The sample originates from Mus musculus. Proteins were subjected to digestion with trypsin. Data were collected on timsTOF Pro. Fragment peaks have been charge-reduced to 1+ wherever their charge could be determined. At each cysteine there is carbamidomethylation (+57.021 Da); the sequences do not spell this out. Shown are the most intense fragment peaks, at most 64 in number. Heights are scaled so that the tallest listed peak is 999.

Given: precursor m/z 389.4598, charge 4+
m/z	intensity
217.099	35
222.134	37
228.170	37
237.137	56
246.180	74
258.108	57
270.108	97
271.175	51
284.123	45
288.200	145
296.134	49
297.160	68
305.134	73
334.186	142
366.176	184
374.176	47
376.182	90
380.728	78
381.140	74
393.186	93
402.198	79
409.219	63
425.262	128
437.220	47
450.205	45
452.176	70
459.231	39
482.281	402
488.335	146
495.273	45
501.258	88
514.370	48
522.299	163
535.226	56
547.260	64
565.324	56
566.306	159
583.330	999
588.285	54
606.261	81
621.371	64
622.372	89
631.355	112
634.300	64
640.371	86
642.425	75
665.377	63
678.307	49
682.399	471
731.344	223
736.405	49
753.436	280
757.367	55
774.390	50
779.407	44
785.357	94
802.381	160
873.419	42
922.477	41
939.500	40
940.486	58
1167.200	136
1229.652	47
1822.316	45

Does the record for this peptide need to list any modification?
No modification to report.

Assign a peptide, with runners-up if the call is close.
PVHQGPDAAVTGHIR
Match confidence: 99%

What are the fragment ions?
258.108 → internal-DAA
270.108 → internal-GPD
271.175 → y2-NH3
284.123 → internal-PDA
288.200 → y2
296.134 → internal-TGH
334.186 → b3
366.176 → b7 2+
393.186 → b8-NH3 2+
409.219 → internal-TGHI
425.262 → y3
482.281 → y4
501.258 → b5-H2O
565.324 → y5-H2O
566.306 → y5-NH3
583.330 → y5
665.377 → y6-NH3
682.399 → y6
731.344 → b7
736.405 → y7-NH3
753.436 → y7
774.390 → a8
785.357 → b8-NH3
802.381 → b8
873.419 → b9
922.477 → y9-NH3
939.500 → y9

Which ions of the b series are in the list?
b3, b7, b8 and b9.

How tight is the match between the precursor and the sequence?
The calculated m/z comes out at 389.4588, for an error of +2.5 ppm.